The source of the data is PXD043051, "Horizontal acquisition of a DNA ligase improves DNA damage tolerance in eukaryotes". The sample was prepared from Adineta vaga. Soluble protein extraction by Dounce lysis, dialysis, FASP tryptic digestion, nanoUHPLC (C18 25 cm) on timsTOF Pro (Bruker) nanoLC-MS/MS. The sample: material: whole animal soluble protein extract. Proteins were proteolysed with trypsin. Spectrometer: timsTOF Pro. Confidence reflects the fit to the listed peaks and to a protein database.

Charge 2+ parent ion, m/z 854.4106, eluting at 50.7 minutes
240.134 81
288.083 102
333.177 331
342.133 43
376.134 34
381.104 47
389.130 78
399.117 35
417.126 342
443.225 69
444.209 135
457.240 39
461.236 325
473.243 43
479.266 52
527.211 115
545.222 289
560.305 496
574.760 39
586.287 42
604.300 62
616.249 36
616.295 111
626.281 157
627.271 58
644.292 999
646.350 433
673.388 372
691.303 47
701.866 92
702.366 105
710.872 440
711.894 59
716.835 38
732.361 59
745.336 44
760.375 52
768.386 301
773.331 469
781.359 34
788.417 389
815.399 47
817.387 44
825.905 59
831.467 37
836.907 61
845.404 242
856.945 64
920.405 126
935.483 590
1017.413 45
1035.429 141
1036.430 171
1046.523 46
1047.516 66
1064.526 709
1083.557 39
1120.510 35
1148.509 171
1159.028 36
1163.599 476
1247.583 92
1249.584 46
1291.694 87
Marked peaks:
333.18	y3
461.24	y4
560.31	y5
673.39	y6
788.42	y7
935.48	y8
1064.53	y9
1163.60	y10
1291.69	y11
646.35	y11^2
710.87	y12^2
768.39	y13^2
825.91	y14^2
288.08	b3
417.13	b4
545.22	b5
644.29	b6
773.33	b7
920.41	b8
1035.43	b9
1148.51	b10
574.76	b10^2
1247.58	b11
716.84	b13^2
781.36	b14^2
443.23	y4-18
444.21	y4-17
1046.52	y9-18
701.87	y12-18^2
817.39	y14-17^2
399.12	b4-18
527.21	b5-18
626.28	b6-18
1017.41	b9-18
389.13	a4
616.30	a6
745.34	a7
845.40	precursor-18^2
702.37	y12-18^2 13C
1036.43	b9 13C
Best hit: GDDEKVEFDIVQGEK
Certainty: confident
Modified residues: none
Precursor mass error: +3.9 ppm
Intensity explained: 89%
Backbone bonds with an ion: 14 of 14
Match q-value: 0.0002
Stretches of unproven order: none